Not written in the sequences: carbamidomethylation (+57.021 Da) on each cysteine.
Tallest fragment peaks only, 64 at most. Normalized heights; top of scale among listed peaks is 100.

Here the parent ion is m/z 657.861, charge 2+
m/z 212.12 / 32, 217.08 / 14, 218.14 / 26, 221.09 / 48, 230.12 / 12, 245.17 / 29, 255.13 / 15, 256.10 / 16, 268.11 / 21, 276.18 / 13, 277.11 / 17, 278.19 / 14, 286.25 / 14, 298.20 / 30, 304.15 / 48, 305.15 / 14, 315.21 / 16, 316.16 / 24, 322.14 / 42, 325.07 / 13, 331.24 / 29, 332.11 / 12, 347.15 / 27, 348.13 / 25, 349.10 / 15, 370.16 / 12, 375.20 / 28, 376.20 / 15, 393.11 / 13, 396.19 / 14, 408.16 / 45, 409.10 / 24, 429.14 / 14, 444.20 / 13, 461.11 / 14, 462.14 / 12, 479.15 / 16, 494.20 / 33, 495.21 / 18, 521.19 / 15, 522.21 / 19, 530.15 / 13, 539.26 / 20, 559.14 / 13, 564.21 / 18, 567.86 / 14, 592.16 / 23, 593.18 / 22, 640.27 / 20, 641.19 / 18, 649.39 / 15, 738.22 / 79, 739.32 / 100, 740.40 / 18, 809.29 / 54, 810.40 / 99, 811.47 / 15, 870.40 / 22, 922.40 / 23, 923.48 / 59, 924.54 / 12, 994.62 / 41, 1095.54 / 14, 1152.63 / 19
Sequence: YGTALAPFYLAK [firm]
PTMs: none; Calculated monoisotopic mass: 1313.7020 Da; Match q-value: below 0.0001; Protein: Methylthioribose-1-phosphate isomerase (mtnA, O31662); Organism: Bacillus subtilis; Observed mass: 1313.707 Da; Residues whose order the peaks leave open: Y1-G2, P7-F8, A11-K12
Explained peaks: 218.14 (y2) | 221.09 (b2) | 304.15 (b3-H2O) | 322.14 (b3) | 331.24 (y3) | 375.20 (b4-H2O) | 393.11 (b4) | 494.20 (y4) | 559.14 (b6-H2O) | 738.22 (y6) | 809.29 (y7) | 922.40 (y8)

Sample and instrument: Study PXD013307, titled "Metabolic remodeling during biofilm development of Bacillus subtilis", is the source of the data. Material from Bacillus subtilis subsp. subtilis NCIB 3610 = ATCC 6051 = DSM 10 was analysed. Conditions of this sample: strain: NCIB 3610; material: pellicle biofilm cells; time: 28 h. The enzyme used for digestion was trypsin. Spectra were acquired by HCD fragmentation. MS2 resolution: low (0.5 m/z tolerance).